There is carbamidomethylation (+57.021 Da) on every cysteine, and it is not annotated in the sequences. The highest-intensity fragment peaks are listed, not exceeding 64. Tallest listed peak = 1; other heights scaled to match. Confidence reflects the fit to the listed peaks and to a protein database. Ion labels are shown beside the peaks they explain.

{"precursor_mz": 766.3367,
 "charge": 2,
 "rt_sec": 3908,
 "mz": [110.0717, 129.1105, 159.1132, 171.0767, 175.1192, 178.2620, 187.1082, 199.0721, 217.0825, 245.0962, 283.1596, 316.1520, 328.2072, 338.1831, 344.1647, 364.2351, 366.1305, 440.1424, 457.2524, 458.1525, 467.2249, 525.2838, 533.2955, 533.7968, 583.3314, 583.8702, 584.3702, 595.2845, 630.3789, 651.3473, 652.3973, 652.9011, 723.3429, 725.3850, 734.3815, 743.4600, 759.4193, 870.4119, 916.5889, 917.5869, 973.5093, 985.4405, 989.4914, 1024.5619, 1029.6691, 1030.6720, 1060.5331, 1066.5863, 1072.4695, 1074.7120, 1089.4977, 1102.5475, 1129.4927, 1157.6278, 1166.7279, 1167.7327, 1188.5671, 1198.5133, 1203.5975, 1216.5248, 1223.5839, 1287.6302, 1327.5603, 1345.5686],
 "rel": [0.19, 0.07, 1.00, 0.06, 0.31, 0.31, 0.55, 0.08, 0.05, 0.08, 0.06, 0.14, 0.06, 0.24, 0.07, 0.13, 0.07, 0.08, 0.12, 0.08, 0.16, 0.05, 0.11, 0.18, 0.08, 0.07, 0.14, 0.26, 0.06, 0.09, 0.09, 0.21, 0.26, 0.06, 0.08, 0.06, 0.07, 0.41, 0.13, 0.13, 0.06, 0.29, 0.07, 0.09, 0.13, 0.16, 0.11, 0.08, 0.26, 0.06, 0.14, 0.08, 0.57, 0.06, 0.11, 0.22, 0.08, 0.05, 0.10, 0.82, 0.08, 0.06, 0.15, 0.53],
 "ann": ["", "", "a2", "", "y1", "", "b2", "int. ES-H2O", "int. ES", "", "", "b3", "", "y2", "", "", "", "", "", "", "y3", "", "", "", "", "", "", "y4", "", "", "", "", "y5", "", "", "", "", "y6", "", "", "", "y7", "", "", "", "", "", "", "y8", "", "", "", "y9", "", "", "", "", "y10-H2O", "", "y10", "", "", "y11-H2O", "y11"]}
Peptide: SVESGSDFQQEYR
Estimated confidence: 0.99
Modifications: none; Molecular formula: C64H94N18O26; Monoisotopic mass: 1530.6587 Da; Intensity explained: 57%; Bonds covered: 11 of 12; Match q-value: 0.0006; Order not fixed by the main ion series: S1-V2

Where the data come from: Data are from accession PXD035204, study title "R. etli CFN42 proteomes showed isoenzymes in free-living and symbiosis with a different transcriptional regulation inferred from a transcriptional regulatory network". The sample analysed here came from Rhizobium etli CFN 42. The digest was prepared with trypsin. The fragmentation method was HCD, and the measurements were made on LTQ.